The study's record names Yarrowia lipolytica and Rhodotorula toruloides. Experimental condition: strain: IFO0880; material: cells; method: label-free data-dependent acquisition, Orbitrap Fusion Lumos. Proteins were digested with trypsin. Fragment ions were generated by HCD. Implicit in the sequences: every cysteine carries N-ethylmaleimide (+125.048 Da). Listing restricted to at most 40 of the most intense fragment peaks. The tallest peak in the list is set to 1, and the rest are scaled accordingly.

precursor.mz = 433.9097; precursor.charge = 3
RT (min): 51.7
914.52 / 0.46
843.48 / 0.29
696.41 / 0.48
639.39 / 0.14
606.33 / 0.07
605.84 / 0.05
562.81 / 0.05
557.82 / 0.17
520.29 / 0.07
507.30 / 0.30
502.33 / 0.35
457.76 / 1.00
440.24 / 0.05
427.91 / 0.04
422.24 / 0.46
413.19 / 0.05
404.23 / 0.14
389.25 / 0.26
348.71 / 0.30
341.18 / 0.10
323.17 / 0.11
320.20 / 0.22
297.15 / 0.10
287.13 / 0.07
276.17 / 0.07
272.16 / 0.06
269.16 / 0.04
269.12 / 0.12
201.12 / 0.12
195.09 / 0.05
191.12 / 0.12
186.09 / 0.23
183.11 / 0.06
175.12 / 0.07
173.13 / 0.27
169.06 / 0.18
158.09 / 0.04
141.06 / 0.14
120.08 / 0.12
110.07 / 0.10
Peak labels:
175.12	y1 +R
276.17	y2 +T
389.25	y3 +L
502.33	y4 +I
639.39	y5 +H
320.20	y5++
696.41	y6 +G
348.71	y6++
843.48	y7 +F
422.24	y7++
914.52	y8 +A
457.76	y8++
507.30	y9++ +V
557.82	y10++ +T
186.09	b2 +AN
287.13	b3 +T
605.84	y11-H2O++
606.33	y11-NH3++
169.06	b2-NH3
269.12	b3-H2O
158.09	a2
427.91	precursor-H2O+++
173.13	int. TV-CO
183.11	int. TV-H2O
195.09	int. GH
201.12	int. TV
272.16	int. TVA
413.19	int. AFGH
110.07	imm. H
120.08	imm. F
Best hit: ANTVAFGHILTR
Estimated probability: 99%
PTMs: none | Theoretical neutral mass: 1298.7095 Da | Backbone bonds with an ion: 10 of 11 | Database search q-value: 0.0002